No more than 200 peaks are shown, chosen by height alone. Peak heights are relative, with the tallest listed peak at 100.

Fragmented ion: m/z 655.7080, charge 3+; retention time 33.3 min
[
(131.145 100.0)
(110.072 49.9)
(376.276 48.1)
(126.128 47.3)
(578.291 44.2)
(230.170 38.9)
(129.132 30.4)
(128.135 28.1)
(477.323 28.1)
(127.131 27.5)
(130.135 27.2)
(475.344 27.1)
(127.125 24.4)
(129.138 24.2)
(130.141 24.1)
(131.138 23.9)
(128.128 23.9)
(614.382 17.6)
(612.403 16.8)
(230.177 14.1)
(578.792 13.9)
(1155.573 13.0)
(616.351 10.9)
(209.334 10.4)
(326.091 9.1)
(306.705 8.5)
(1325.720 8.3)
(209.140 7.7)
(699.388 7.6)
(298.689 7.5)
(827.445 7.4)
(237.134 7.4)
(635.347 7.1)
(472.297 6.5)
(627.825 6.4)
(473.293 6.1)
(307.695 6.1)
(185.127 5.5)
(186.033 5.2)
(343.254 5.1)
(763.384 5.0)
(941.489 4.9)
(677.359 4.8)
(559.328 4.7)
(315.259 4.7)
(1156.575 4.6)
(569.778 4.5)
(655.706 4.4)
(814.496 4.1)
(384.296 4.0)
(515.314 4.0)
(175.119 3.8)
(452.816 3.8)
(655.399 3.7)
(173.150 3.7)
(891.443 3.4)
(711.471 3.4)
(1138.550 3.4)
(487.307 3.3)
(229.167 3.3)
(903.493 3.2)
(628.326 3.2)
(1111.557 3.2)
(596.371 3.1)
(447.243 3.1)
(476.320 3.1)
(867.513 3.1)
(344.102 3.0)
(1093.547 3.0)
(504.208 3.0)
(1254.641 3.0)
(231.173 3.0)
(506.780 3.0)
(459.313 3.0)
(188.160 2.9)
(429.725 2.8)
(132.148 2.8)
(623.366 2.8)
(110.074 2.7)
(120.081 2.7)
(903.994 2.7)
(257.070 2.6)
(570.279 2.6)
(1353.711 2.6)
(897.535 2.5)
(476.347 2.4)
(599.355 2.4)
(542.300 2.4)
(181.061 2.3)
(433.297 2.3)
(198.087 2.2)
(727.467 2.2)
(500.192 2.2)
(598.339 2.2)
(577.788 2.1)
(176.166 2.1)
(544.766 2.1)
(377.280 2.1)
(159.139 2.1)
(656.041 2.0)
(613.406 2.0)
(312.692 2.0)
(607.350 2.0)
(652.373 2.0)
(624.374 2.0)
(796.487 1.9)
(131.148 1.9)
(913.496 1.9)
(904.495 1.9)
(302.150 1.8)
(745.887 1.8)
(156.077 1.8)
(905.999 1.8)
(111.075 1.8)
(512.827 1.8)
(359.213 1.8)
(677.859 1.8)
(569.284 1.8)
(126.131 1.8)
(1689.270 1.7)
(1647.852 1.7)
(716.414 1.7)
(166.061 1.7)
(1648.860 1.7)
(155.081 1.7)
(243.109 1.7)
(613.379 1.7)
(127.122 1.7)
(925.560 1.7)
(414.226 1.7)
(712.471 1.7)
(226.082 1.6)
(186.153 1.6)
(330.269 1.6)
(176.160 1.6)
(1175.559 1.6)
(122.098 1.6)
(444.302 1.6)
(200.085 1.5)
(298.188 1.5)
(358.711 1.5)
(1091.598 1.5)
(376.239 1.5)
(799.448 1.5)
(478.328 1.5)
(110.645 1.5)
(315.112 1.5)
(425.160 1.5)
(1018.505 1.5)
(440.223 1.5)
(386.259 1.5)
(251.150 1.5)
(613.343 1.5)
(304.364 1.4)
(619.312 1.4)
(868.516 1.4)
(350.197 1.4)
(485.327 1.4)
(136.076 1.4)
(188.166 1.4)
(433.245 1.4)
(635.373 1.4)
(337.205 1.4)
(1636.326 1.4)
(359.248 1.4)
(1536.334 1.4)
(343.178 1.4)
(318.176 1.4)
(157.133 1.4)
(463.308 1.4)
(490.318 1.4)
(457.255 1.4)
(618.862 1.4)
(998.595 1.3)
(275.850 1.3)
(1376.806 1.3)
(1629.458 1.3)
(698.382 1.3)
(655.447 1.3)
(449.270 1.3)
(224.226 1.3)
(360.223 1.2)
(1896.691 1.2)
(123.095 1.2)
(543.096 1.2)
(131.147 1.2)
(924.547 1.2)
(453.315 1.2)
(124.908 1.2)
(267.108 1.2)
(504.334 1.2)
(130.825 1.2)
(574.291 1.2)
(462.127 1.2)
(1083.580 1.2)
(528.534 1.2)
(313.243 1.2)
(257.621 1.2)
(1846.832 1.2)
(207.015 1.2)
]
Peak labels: 110.07 H immonium | 111.08 H immonium M+1 | 120.08 F immonium | 126.13 tag reporter | 126.13 tag reporter | 127.12 tag reporter | 127.13 tag reporter | 127.13 tag reporter | 128.13 tag reporter | 128.14 tag reporter | 129.13 tag reporter | 129.14 tag reporter | 130.14 tag reporter | 130.14 tag reporter | 131.14 tag reporter | 131.15 tag reporter | 131.15 tag reporter | 131.15 tag reporter | 132.15 tag reporter M+1 | 155.08 int PG | 209.14 int VH-CO | 230.17 intact tag | 231.17 intact tag M+1 | 237.13 int VH | 306.71 y3 2+ | 318.18 b3-NH3 2+ | 359.21 b1 | 359.25 y1-NH3 | 376.28 y1 | 377.28 y1 M+1 | 447.24 b6 2+ | 475.34 y2 | 476.35 y2 M+1 | 504.21 int PGSFD | 515.31 b2 | 569.28 b8-H2O 2+ | 569.78 b8-NH3 2+ | 570.28 b8-NH3 2+ M+1 | 578.29 b8 2+ | 578.79 b8 2+ M+1 | 612.40 y3 | 613.41 y3 M+1 | 619.31 b9-NH3 2+ | 627.83 b9 2+ | 628.33 b9 2+ M+1 | 635.35 b3-NH3 | 652.37 b3 | 655.71 precursor 3+ | 656.04 precursor 3+ M+1 | 677.36 b10 2+ | 677.86 b10 2+ M+1 | 711.47 y4 | 712.47 y4 M+1 | 745.89 b11 2+ | 925.56 y6 | 1138.55 b8-NH3 | 1155.57 b8 | 1156.58 b8 M+1 | 1254.64 b9 | 1325.72 a10 | 1353.71 b10
Best hit: (+229.16)-ERHPGSFDVVHVK(+229.16) - 0.99
PTMs: a TMT 6/10/11-plex tag on the N-terminus and a TMT 6/10/11-plex tag on K13 | Theoretical neutral mass: 1964.0998 Da | Error: +1.2 ppm | Share of listed intensity explained: 66% | Measured neutral mass: 1964.102 Da | Order taken from the database: P4-S6
Probable co-eluting peptide: (+229.16)-LESGM(+15.99)QNM(+15.99)SIHTK(+229.16), charge 3, m/z 656.01; its peaks: 472.30 b2 | 477.32 y2 | 559.33 b3 | 614.38 y3 | 616.35 b4 | 727.47 y4 | 763.38 b5 | 814.50 y5 | 891.44 b6

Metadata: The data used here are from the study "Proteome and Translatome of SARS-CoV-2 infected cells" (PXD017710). Sample: Homo sapiens. The digest was prepared with trypsin. Instrument: Q Exactive HF, HCD.